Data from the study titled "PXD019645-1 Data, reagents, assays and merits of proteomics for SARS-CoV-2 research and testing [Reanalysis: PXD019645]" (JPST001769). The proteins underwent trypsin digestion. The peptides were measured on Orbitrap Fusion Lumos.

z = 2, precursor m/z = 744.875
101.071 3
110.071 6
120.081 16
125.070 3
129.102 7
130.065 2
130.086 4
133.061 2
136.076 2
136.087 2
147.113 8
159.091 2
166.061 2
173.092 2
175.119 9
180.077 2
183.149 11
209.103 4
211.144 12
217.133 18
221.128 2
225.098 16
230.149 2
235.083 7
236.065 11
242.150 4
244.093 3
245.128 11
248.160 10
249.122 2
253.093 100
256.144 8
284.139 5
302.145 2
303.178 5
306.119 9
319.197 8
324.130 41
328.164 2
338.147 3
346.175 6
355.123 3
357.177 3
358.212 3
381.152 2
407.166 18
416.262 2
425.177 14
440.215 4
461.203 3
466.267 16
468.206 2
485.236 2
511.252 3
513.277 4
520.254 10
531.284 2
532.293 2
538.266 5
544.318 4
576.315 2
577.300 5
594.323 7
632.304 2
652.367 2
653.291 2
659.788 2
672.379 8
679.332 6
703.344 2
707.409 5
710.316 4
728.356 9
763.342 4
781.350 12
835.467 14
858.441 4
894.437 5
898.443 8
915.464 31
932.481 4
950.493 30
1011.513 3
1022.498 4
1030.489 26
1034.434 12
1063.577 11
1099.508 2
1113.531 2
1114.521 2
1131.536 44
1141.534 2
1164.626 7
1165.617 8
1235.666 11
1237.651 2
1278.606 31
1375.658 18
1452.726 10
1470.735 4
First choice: LPFTDGDAQQLQR
Assignment confidence: confident
PTMs: none; Molecular formula: C64H101N19O22; Explained intensity: 31%; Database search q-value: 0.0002; Residues whose order the peaks leave open: D7-A8
Explained peaks: immonium Q 101.071 | immonium F 120.081 | y1 175.119 | a2 183.149 | b2 211.144 | int(GDA) 244.093 | y2 303.178 | int(AQQ) 328.164 | int(PFT) 346.175 | b3 358.212 | y3 416.262 | int(PFTD) 461.203 | y4 544.318 | y5 672.379 | y12-18^2+ 679.332 | y7 858.441 | y8-17 898.443 | y8 915.464 | y9 1030.489 | y10-18 1113.531 | y10-17 1114.521 | y10 1131.536 | y11 1278.606 | y12 1375.658